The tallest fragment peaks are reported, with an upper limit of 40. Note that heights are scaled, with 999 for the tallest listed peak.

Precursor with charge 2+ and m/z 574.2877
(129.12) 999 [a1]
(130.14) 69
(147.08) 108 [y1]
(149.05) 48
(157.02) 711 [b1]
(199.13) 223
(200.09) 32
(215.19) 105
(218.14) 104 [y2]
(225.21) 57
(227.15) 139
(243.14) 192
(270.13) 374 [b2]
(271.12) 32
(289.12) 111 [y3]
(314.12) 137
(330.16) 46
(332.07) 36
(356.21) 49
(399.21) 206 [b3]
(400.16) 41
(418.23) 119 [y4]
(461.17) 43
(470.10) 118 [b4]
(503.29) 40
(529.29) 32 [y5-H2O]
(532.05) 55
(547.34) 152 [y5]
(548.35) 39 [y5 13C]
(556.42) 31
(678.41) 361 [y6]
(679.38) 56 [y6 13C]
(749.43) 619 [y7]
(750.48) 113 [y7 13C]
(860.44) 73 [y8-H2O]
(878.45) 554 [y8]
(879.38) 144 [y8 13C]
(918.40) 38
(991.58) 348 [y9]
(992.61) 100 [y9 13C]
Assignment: (carb)-ILEAMEEAAK (85%)
Modifications: carbamylation on the N-terminus; Molecular formula: C48H82N12O18S; Error: +1.5 ppm; Cleavages seen: 9 of 9; Protein: CoA ester lyase (mclA, P71503); Measured neutral mass: 1146.561 Da

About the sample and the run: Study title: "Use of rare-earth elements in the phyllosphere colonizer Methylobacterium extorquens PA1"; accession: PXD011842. The analysed material came from Methylorubrum extorquens PA1. Recorded for this sample: strain: PA1; material: bacterial cells. Proteolysis: trypsin. Acquisition details: instrument Orbitrap Fusion, fragmentation HCD. MS2 resolution: low (0.5 m/z tolerance).